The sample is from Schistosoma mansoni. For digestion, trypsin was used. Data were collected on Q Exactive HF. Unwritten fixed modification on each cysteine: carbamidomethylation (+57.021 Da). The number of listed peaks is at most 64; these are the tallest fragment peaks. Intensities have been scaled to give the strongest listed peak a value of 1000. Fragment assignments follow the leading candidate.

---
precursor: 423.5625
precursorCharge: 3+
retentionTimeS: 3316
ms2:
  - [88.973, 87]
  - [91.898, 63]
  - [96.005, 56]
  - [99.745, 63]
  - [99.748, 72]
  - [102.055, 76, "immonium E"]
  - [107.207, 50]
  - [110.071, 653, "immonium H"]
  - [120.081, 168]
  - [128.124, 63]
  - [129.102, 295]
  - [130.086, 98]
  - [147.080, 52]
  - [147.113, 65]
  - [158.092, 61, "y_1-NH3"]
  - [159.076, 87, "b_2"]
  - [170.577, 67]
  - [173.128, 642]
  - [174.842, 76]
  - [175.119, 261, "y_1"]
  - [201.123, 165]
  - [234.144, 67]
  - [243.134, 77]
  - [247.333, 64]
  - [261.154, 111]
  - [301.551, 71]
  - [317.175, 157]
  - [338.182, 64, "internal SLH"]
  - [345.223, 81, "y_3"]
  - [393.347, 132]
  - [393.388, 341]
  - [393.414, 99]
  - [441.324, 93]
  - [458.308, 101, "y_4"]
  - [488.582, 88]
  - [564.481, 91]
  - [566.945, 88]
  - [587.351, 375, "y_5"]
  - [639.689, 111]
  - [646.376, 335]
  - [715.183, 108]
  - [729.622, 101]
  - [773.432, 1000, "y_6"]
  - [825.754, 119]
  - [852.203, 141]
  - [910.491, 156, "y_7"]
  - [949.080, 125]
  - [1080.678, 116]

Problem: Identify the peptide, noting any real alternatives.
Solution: TGSLHWELLGR
Conf.: 0.99

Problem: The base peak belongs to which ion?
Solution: The m/z 773.432 peak is y_6, meaning the last 6 residues (WELLGR), charge 1+.